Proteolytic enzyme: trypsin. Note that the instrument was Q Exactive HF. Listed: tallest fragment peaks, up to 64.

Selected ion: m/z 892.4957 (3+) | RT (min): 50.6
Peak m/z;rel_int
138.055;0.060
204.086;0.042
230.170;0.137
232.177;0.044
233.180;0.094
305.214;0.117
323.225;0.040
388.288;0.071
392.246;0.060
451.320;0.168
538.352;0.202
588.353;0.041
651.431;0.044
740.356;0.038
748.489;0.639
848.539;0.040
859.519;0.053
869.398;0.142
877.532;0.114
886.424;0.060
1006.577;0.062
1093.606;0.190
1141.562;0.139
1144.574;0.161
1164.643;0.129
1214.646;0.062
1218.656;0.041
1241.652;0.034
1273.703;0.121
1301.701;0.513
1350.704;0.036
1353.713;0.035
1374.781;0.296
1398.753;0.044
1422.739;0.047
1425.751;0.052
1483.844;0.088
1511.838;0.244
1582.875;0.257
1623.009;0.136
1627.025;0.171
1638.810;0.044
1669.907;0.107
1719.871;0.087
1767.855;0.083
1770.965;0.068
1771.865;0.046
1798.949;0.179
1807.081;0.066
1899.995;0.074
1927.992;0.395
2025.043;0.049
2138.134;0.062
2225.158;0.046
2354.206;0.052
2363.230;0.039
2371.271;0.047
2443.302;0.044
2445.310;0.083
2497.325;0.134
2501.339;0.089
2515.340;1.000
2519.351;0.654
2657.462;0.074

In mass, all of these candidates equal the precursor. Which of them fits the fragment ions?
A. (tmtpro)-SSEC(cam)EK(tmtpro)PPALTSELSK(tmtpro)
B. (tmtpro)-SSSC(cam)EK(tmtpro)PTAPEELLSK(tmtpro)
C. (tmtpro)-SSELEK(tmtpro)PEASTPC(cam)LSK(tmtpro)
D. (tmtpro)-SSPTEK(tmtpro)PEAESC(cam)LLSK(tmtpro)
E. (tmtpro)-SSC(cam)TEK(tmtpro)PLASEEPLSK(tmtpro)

Result: E, (tmtpro)-SSC(cam)TEK(tmtpro)PLASEEPLSK(tmtpro).

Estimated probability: 0.99
Assignments:
intact tag: 305.214
b1: 392.246
y1: 451.320
y2: 538.352
y3: 651.431
b4: 740.356
y4: 748.489
y5-18: 859.519
b5: 869.398
y5: 877.532
y6: 1006.577
y7: 1093.606
y8: 1164.643
a6: 1273.703
b6: 1301.701
y10: 1374.781
b7: 1398.753
a8: 1483.844
b8: 1511.838
b9: 1582.875
b10: 1669.907
a11: 1770.965
b11: 1798.949
y11: 1807.081
a12: 1899.995
b12: 1927.992
b13: 2025.043
b14: 2138.134
b15: 2225.158